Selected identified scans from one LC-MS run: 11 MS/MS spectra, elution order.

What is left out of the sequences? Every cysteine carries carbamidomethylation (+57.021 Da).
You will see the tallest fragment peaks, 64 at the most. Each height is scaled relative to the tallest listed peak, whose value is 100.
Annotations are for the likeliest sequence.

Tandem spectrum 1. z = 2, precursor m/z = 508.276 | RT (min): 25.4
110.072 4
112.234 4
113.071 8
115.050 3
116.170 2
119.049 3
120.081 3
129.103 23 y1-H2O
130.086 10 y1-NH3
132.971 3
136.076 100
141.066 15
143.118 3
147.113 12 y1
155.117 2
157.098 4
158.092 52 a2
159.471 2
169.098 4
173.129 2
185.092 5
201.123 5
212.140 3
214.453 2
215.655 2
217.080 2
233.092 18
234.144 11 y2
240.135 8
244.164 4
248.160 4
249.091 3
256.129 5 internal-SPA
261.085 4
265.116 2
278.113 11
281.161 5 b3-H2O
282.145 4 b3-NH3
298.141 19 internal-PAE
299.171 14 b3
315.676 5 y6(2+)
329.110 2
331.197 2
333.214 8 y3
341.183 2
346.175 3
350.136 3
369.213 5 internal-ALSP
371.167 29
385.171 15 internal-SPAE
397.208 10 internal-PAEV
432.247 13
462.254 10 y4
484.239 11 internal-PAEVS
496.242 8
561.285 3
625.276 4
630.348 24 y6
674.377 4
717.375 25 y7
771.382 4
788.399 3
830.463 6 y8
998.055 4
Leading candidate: NALSPAEVSK (confidence 0.99)
Precursor neutral mass: 1014.537 Da

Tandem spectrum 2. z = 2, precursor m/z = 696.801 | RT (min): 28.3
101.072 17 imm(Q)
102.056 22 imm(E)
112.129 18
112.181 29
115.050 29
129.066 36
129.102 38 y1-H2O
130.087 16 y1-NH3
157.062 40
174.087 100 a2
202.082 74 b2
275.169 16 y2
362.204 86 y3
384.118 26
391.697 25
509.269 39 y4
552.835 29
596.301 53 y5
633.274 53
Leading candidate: NSSEDYTSFSQK (confidence 0.90)
Precursor neutral mass: 1391.587 Da

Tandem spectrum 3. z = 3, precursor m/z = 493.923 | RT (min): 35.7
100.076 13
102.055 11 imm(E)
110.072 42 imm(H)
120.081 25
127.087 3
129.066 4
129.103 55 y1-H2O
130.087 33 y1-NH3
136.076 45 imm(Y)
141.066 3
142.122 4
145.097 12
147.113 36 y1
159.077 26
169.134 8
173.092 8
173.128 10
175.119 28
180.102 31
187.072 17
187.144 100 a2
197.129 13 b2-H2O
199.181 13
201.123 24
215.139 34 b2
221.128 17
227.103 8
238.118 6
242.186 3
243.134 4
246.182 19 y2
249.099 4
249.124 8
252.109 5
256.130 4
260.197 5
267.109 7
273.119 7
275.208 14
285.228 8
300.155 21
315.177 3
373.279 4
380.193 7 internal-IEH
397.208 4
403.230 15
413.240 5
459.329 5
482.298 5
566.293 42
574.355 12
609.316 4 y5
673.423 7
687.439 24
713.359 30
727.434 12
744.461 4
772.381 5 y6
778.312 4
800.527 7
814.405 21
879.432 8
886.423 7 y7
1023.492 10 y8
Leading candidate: TLIEHNYYAEVK (confidence 0.99)
Precursor neutral mass: 1478.747 Da
Apparently also in the isolation window: DALIDAIKK, charge 2, m/z 493.80; its peaks: b2 187.072, y2 275.208, b3 300.155, b4 413.240, y4 459.329, y5 574.355, y6 687.439, y7 800.527

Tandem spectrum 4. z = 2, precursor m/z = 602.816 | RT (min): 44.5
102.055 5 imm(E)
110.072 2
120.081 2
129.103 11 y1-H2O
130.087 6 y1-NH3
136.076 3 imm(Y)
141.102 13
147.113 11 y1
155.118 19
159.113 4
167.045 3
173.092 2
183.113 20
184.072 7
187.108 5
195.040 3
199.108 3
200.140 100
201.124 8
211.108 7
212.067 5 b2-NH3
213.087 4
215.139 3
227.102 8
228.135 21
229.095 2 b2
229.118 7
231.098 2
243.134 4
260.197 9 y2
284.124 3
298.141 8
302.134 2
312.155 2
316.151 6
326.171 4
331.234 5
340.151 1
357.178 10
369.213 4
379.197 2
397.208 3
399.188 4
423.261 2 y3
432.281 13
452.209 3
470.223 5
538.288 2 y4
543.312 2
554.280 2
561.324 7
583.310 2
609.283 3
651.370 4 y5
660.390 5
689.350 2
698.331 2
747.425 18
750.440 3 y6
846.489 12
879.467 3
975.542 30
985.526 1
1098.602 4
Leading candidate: NNPEVIDYLK (confidence 0.90)
Precursor neutral mass: 1203.617 Da
Apparently also in the isolation window: NIEVSVETALK, charge 2, m/z 601.84; its peaks: b2 228.135, y3 331.234, b3 357.178, y4 432.281, y5 561.324, y6 660.390, y7 747.425, y8 846.489, y9 975.542

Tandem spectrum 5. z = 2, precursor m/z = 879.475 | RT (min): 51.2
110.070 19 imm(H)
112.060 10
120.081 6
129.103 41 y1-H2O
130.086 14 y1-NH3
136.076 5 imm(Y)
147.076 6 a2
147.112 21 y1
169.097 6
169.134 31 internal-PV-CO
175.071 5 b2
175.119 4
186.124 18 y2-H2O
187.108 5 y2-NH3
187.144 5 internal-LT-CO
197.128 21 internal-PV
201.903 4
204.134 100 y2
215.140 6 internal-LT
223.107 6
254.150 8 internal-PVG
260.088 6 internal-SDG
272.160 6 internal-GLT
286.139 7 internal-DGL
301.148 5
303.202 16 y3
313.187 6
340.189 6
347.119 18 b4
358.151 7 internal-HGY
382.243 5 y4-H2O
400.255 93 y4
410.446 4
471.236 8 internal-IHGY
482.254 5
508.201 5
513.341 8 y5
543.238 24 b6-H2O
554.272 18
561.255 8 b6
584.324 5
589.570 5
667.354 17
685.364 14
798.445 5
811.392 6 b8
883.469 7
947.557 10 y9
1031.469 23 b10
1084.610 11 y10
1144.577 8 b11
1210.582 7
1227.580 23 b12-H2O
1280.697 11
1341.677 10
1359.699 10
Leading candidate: SSDGLTIHGYLTLPVGK (confidence 0.99)
Precursor neutral mass: 1756.935 Da

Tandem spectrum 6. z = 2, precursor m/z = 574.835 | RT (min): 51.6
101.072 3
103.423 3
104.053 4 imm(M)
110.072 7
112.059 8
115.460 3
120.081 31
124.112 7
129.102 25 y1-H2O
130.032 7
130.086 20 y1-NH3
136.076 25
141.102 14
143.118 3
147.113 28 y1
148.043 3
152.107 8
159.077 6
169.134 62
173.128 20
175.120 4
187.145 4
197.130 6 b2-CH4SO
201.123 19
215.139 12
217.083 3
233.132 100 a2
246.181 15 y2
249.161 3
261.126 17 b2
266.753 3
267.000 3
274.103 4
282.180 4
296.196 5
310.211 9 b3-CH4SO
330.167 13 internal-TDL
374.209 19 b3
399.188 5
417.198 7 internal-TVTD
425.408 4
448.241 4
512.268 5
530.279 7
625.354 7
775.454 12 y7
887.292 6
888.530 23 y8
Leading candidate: M[Oxidation]ILTVTDLVK (confidence 0.90)
Precursor neutral mass: 1147.655 Da

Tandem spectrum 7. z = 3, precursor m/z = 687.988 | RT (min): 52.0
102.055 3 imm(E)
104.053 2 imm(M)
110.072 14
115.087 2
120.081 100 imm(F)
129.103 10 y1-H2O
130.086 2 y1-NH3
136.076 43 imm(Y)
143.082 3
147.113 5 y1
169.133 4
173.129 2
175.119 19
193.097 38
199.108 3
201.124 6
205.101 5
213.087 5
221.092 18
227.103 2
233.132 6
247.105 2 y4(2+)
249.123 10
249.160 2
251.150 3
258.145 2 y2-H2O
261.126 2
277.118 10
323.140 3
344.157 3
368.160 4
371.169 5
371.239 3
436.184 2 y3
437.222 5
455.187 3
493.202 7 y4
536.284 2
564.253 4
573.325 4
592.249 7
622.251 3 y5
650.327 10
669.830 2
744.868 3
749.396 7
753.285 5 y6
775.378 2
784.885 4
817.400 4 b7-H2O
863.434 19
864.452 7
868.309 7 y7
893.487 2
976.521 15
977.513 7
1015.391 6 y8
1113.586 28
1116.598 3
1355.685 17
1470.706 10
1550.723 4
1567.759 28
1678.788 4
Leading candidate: IKEAEYTVLFDMEGCEK (confidence 0.90)
Precursor neutral mass: 2060.942 Da
Apparently also in the isolation window: GYFEPDGGQHLNVNVFDR, charge 3, m/z 688.66; its peaks: y1 175.119, b2 221.092, b3 368.160, y7 863.434, y8 976.521, y13 1470.706, y14 1567.759

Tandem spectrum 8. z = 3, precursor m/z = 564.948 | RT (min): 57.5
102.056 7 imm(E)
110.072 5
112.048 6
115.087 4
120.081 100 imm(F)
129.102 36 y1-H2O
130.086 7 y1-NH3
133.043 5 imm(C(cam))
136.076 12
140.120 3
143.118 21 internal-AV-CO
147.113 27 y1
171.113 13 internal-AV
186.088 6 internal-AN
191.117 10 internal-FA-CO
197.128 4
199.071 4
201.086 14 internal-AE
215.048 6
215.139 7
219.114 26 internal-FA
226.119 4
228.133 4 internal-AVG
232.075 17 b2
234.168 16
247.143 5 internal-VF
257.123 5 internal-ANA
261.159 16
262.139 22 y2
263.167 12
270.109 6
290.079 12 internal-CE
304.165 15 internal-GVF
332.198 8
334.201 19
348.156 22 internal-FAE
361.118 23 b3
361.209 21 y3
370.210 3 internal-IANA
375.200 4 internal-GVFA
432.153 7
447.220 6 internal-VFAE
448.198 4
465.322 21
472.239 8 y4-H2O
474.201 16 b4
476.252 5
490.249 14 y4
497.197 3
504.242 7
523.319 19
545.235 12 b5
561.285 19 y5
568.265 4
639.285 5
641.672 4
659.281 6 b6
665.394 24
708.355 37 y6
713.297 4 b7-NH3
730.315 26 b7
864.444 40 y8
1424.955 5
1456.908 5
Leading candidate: ACEIANAVGVFAEVDK (confidence 0.99)
Precursor neutral mass: 1691.822 Da

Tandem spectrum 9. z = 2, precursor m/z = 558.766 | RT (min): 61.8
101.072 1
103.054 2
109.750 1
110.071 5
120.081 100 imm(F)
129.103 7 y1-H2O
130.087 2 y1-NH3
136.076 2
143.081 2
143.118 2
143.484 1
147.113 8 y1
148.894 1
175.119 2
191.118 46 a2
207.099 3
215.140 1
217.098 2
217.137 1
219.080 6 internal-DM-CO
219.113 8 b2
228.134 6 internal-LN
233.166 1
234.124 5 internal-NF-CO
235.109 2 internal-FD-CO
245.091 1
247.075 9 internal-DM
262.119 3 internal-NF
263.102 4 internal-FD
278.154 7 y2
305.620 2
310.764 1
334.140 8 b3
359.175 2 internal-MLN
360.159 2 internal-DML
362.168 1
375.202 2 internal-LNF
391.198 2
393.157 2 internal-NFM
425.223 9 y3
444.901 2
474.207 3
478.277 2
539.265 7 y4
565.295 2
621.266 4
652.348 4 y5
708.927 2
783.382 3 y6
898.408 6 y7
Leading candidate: AFDMLNFMK (confidence 0.99)
Precursor neutral mass: 1115.517 Da

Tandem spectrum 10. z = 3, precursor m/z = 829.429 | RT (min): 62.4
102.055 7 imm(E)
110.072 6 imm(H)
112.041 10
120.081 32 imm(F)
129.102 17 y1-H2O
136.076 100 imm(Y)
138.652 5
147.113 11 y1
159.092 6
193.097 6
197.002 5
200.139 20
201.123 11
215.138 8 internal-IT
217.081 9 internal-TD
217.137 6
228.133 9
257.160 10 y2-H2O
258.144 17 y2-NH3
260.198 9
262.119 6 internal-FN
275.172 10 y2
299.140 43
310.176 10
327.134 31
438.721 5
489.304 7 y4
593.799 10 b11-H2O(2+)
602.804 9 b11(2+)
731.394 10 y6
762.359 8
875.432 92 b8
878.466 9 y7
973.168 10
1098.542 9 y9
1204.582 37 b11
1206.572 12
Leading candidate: LPLHGNNEITDLAGYFNQTIQK (confidence 0.90)
Precursor neutral mass: 2485.265 Da

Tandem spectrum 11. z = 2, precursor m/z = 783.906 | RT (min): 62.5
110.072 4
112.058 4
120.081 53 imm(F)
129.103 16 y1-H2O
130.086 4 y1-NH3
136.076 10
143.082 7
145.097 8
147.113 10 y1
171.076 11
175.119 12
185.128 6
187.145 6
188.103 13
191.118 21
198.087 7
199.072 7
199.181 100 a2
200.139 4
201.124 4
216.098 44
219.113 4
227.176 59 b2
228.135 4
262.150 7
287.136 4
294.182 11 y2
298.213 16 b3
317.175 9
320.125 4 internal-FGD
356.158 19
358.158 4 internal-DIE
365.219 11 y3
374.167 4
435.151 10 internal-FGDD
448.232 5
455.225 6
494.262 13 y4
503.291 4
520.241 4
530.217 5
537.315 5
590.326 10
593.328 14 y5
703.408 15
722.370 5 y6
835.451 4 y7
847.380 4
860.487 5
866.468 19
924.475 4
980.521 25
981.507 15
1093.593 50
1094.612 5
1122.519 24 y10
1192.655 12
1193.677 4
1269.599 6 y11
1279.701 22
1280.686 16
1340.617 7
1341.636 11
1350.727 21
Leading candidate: IIAFGDDIEVEAFK (confidence 0.99)
Precursor neutral mass: 1565.797 Da
Apparently also in the isolation window: NTASVLNYLSQLSR, charge 2, m/z 783.42; its peaks: y1 175.119, b2 216.098, y2 262.150, b3 287.136, b4 374.167, y4 503.291, y5 590.326, y6 703.408, y7 866.468, y8 980.521, y9 1093.593, y11 1279.701

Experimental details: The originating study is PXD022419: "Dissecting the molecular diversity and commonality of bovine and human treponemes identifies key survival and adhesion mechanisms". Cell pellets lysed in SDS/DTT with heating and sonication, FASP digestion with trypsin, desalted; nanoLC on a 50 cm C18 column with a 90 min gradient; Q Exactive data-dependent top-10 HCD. Experimental condition: organism: Treponema pedis; material: cell pellet. Peptides were generated by digestion with trypsin. Instrument used: Q Exactive.